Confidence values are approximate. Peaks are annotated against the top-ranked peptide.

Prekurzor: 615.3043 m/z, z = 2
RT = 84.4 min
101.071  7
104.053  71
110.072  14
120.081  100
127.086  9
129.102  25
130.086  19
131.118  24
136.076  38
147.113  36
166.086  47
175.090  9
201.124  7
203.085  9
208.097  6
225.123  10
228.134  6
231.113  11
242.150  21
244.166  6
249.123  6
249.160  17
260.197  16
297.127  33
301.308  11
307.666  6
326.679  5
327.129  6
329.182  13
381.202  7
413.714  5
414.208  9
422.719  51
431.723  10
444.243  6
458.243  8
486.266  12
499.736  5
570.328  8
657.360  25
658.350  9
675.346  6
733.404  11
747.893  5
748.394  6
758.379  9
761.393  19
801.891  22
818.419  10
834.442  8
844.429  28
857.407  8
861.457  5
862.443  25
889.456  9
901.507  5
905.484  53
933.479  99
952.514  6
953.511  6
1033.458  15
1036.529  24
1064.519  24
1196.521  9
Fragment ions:
166.086 y1
297.127 y2
486.266 b4
307.666 b5++
761.393 b6
381.202 b6++
862.443 b7
431.723 b7++
933.479 b8
1064.519 b9
844.429 b7-H2O
422.719 b7-H2O++
733.404 a6
834.442 a7
905.484 a8
1036.529 a9
175.090 int AM-CO
201.124 int IS
203.085 int AM
231.113 int FT-H2O
249.123 int FT
101.071 immonium Q
104.053 immonium M
120.081 immonium F
Best hit: RISEQFTAMF (confidence 99%)
Formula: C55H84N14O16S
Calculated mass: 1228.5910 Da
Precursor error: +2.4 ppm
Matched intensity: 59%
Bond coverage: 6 of 9
Cleavage: one end was not made by the enzyme

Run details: Source organism: Mus musculus. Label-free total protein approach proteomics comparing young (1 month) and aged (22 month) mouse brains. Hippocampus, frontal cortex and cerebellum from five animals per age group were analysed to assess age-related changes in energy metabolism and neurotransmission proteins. Sample conditions: strain: C57BL/10J; extract: SDS lysate, MED FASP LysC and trypsin digest. enzyme=trypsin. Instrument = Q Exactive HF; fragmentation = HCD.